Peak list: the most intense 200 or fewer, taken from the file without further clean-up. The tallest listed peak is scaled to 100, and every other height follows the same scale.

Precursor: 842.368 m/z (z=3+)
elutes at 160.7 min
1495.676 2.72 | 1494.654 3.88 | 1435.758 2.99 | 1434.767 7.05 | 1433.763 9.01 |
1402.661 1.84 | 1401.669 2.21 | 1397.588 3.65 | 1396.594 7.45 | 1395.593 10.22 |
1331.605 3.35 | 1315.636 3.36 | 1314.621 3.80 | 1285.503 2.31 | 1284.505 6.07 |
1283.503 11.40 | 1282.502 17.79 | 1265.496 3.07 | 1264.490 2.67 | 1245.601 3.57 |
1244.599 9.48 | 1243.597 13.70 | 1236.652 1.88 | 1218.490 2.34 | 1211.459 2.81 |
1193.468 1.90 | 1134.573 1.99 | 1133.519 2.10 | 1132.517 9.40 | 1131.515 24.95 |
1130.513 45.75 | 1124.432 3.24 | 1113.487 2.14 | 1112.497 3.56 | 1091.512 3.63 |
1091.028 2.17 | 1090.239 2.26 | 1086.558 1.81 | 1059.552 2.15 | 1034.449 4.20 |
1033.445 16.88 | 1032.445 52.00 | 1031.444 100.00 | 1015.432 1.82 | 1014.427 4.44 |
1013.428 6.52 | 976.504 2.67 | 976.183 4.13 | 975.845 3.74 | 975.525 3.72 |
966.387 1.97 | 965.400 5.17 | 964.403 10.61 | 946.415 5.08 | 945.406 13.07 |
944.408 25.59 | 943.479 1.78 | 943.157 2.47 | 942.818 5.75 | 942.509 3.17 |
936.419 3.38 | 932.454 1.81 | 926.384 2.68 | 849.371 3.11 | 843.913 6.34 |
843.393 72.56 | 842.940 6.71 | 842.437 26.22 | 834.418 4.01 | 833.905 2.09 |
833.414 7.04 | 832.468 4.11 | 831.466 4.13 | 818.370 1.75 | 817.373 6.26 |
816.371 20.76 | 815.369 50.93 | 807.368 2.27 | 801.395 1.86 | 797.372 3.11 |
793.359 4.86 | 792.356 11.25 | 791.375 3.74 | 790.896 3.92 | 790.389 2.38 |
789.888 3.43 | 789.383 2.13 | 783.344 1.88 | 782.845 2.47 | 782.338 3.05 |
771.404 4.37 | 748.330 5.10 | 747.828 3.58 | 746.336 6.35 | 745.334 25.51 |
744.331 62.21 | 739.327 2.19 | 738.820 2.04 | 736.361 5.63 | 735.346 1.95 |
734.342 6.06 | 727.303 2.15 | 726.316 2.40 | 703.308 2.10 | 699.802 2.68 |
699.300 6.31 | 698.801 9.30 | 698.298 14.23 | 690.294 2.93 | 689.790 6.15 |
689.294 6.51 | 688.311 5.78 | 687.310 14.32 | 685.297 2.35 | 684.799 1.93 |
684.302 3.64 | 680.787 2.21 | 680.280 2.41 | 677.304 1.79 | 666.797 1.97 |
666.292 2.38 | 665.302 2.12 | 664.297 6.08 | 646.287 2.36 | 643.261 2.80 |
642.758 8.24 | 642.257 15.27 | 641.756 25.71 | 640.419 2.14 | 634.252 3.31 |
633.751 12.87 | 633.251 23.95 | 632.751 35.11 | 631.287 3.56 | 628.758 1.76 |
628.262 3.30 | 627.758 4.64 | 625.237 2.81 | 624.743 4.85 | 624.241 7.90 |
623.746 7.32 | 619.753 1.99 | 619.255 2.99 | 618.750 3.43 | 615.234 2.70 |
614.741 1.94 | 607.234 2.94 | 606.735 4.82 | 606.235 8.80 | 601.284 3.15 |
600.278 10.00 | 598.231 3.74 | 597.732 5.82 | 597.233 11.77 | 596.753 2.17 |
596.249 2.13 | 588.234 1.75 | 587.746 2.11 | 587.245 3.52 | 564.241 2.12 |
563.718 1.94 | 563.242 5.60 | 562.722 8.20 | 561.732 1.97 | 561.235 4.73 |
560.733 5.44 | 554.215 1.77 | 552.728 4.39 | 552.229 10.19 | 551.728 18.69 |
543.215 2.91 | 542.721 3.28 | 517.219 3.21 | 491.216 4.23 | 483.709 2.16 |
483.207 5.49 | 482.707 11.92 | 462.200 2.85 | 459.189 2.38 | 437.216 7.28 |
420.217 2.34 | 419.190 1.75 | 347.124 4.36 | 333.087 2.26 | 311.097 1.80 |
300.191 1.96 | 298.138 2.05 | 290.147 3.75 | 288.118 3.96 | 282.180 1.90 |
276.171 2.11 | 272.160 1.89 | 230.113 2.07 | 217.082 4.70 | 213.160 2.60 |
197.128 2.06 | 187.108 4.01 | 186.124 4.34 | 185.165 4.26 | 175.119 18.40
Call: K[Carbamidomethyl]M[Oxidation]ETTQGDC[Carbamidomethyl]SALVSEAGSYFDR
Estimated confidence: medium
Close rivals: [Carbamidomethyl]-KM[Oxidation]ETTQGDC[Carbamidomethyl]SALVSEAGSYFDR (very low)
Precursor neutral mass: 2524.082 Da
Peak labels, taking the likeliest candidate:
175.119  y1
185.165  internal LV-CO
187.108  internal VS
213.160  internal LV
217.082  internal SE
230.113  internal TQ
272.160  internal SAL
282.180  internal LVS-H2O
288.118  internal SEA
290.147  y2
300.191  internal LVS
333.087  internal GDC[Carbamidomethyl]
437.216  y3
462.200  b3
482.707  b8^2
483.207  b8^2 isotope
483.709  b8^2 2nd isotope
554.215  b9-NH3^2
562.722  b9^2
563.242  b4
564.241  b4 isotope
597.233  b10-H2O^2
597.732  b10-H2O^2 isotope
598.231  b10-H2O^2 2nd isotope
600.278  y4
601.284  y4 isotope
606.235  b10^2
606.735  b10^2 isotope
607.234  b10^2 2nd isotope
632.751  b11-H2O^2
633.251  b11-H2O^2 isotope
633.751  b11-H2O^2 2nd isotope
634.252  b11-H2O^2 3rd isotope
641.756  b11^2
642.257  b11^2 isotope
642.758  b11^2 2nd isotope
643.261  b11^2 3rd isotope
646.287  b5-H2O
664.297  b5
665.302  b5 isotope
687.310  y5
688.311  y5 isotope
689.294  b12-H2O^2
689.790  b12-H2O^2 isotope
690.294  b12-H2O^2 2nd isotope
698.298  b12^2
698.801  b12^2 isotope
699.300  b12^2 2nd isotope
699.802  b12^2 3rd isotope
726.316  y6-H2O
727.303  y6-NH3
738.820  b13-H2O^2
739.327  b13-NH3^2
744.331  y6
745.334  y6 isotope
746.336  y6 2nd isotope
747.828  b13^2
748.330  b13^2 isotope
782.338  b14-H2O^2
782.845  b14-H2O^2 isotope
783.344  b14-H2O^2 2nd isotope
792.356  b6
793.359  b6 isotope
815.369  y7
816.371  y7 isotope
817.373  y7 2nd isotope
818.370  y7 3rd isotope
849.371  b7
944.408  y8
945.406  y8 isotope
946.415  y8 2nd isotope
964.403  b8
965.400  b8 isotope
1013.428  y9-H2O
1014.427  y9-H2O isotope
1015.432  y9-H2O 2nd isotope
1031.444  y9
1032.445  y9 isotope
1033.445  y9 2nd isotope
1034.449  y9 3rd isotope
1112.497  y10-H2O
1113.487  y10-NH3
1124.432  b9
1130.513  y10
1131.515  y10 isotope
1132.517  y10 2nd isotope
1133.519  y10 3rd isotope
1193.468  b10-H2O
1211.459  b10
1243.597  y11
1244.599  y11 isotope
1245.601  y11 2nd isotope
1264.490  b11-H2O
1265.496  b11-NH3
1282.502  b11
1283.503  b11 isotope
1284.505  b11 2nd isotope
1285.503  b11 3rd isotope
1314.621  y12
1315.636  y12 isotope
1395.593  b12
1396.594  b12 isotope
1397.588  b12 2nd isotope
1401.669  y13
1402.661  y13 isotope
1494.654  b13

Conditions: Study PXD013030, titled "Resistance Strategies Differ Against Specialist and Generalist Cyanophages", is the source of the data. Sample details: organism: Synechococcus; treatment: cyanophage infection. The enzyme used for digestion was trypsin. MS instrument: Q Exactive | fragmentation: HCD.